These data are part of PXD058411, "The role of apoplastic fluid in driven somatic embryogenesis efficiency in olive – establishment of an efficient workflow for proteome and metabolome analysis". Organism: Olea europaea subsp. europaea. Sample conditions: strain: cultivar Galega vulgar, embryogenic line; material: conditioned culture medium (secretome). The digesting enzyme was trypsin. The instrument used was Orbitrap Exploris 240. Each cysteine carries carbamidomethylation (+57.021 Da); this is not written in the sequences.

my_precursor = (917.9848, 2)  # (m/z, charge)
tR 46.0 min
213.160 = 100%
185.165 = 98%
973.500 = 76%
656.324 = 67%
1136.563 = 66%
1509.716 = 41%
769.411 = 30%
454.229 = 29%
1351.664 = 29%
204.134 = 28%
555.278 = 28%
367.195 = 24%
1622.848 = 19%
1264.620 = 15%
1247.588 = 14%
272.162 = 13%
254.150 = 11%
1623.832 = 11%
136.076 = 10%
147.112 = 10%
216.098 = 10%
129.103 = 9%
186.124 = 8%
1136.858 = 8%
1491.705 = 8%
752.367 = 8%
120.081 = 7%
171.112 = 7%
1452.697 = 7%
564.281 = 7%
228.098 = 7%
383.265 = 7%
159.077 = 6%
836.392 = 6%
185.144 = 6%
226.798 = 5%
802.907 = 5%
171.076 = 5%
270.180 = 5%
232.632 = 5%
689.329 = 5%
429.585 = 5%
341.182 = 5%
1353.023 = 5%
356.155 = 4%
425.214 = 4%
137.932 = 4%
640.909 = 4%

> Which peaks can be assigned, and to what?
147.112: y1, 204.134: y2, 367.195: y3, 454.229: y4, 555.278: y5, 656.324: y6, 769.411: y7, 973.500: y9, 1136.563: y10, 1264.620: y11, 1351.664: y12, 1452.697: y13, 1509.716: y14, 213.160: b2, 383.265: b4, 129.103: y1-H2O, 186.124: y2-H2O, 1247.588: y11-NH3, 1491.705: y14-H2O, 802.907: y15-H2O²⁺, 185.165: a2, 159.077: int(GT), 171.112: int(LG), 216.098: int(SQ), 254.150: int(LGT-H2O), 270.180: int(VLG), 272.162: int(LGT), 120.081: imm(F), 136.076: imm(Y)

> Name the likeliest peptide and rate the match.
LVLGTSQYGFITTSYGK (99%)

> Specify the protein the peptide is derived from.
Gnk2-homologous domain-containing protein (OLEA9_A119150, A0A8S0UKQ9), residues 50 to 66; the same sequence is also encoded elsewhere (other genes: 1).

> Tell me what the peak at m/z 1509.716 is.
The peak at m/z 1509.716 is y14: the last 14 residues (GTSQYGFITTSYGK), charge 1+.

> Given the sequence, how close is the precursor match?
Error +2.1 ppm vs. calculated m/z 917.9829.

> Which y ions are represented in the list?
y1, y2, y3, y4, y5, y6, y7, y9, y10, y11, y12, y13 and y14.